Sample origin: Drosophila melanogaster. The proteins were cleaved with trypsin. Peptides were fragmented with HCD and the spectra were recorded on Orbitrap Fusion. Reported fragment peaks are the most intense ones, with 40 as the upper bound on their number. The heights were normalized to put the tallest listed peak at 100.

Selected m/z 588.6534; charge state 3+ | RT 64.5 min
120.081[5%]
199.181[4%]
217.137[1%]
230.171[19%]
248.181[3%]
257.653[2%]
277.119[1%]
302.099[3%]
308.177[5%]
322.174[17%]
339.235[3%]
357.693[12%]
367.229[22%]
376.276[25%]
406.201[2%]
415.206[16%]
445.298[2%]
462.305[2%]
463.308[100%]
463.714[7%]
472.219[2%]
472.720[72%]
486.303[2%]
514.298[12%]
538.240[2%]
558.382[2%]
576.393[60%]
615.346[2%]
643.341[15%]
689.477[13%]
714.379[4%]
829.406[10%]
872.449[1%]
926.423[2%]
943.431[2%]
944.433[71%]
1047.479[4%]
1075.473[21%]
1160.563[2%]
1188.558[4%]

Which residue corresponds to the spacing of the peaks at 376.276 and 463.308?
Gap 87.032: serine (S), residue mass 87.032.

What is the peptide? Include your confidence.
(tmt)-HFEADDMLISK(tmt) 99%

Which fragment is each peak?
m/z 120.081: Imm-F
m/z 230.171: cleaved tag
m/z 257.653: b2++
m/z 277.119: int FE
m/z 302.099: int ADD
m/z 322.174: b3++
m/z 339.235: a1+
m/z 357.693: b4++
m/z 367.229: b1+
m/z 376.276: y1+
m/z 406.201: b5-H2O++
m/z 415.206: b5++
m/z 445.298: y2-H2O+
m/z 463.308: y2+
m/z 463.714: b6-H2O++
m/z 472.720: b6++
m/z 486.303: a2+
m/z 514.298: b2+
m/z 538.240: b7++
m/z 558.382: y3-H2O+
m/z 576.393: y3+
m/z 615.346: a3+
m/z 643.341: b3+
m/z 689.477: y4+
m/z 714.379: b4+
m/z 829.406: b5+
m/z 926.423: b6-H2O+
m/z 944.433: b6+
m/z 1047.479: a7+
m/z 1075.473: b7+
m/z 1160.563: a8+
m/z 1188.558: b8+